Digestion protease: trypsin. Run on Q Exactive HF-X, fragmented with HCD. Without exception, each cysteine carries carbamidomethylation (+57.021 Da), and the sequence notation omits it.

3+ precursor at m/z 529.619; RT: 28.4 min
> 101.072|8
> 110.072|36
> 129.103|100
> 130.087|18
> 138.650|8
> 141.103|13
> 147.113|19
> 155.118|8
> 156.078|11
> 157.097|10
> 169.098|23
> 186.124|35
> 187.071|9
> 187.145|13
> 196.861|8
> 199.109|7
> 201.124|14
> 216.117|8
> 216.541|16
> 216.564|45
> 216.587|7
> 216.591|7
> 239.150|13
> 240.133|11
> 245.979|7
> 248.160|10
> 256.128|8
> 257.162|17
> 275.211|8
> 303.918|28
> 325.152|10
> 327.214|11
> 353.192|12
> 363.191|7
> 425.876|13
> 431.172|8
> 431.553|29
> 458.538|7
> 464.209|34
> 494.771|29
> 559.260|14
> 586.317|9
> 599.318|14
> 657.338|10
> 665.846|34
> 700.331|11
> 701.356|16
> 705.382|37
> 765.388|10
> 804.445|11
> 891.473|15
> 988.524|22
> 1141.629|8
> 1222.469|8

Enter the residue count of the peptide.
Residue count: 16.

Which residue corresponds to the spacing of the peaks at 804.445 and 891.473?
The step is 87.028; serine (S) has residue mass 87.032 and matches it.

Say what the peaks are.
y1-18 129.103, y6 705.382, b2 186.124, y13^2 665.846, y9^2 494.771, b2-17 169.098, y9 988.524, y1 147.113, y1-17 130.087, b3 257.162, y14^2 701.356, y8 891.473, b7 599.318, b3-18 239.150, y6^2 353.192, y7 804.445, b3-17 240.133, b9-18 765.388, y13-17^2 657.338, int(PAS) 256.128, y2 275.211

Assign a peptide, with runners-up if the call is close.
GKAPASSPSVSEDVKK, probability 99%

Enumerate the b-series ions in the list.
b2, b3 and b7.

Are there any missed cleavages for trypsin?
After K2 and K15; 2 in total.

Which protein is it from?
Solute carrier family 4 (anion exchanger), member 1, adaptor protein (Slc4a1ap, E9PX68), residues 33 to 48.